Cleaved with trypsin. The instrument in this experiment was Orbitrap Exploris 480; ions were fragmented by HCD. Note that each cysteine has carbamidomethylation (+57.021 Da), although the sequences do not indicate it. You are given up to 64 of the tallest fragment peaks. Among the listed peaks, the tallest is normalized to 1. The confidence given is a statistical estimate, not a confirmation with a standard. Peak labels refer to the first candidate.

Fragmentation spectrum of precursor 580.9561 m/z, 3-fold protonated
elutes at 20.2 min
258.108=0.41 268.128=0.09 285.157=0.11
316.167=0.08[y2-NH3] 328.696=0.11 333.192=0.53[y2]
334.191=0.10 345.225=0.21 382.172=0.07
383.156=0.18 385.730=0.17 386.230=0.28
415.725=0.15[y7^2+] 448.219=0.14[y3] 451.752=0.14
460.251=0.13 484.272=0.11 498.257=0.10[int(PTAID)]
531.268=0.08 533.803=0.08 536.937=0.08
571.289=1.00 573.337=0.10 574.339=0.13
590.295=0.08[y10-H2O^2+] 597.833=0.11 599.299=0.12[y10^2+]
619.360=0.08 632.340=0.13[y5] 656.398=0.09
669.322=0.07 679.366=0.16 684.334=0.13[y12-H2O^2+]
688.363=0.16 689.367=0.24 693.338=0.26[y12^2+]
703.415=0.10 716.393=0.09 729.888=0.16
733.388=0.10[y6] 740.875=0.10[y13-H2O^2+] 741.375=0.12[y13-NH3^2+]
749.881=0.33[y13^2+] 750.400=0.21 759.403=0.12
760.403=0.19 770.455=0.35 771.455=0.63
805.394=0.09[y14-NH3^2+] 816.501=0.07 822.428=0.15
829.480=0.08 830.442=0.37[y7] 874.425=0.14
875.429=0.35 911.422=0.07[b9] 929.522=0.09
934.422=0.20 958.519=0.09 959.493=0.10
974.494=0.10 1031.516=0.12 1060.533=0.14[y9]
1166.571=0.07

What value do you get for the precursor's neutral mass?
1739.846 Da, calculated as (m/z − 1.00728) × 3.

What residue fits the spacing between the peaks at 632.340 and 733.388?
Difference 101.048, in line with threonine (T) (residue mass 101.048).

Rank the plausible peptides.
GGQLSTHTEPTAIDWK (firm, 99%)

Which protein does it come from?
Amine oxidase domain-containing protein (MXAN_1943, Q1DAZ2), residues 221 to 236.

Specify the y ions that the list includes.
y2, y3, y5, y6, y7, y9, y10, y12 and y13.

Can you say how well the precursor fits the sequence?
From the calculated m/z, 580.9566, an error of -0.8 ppm follows.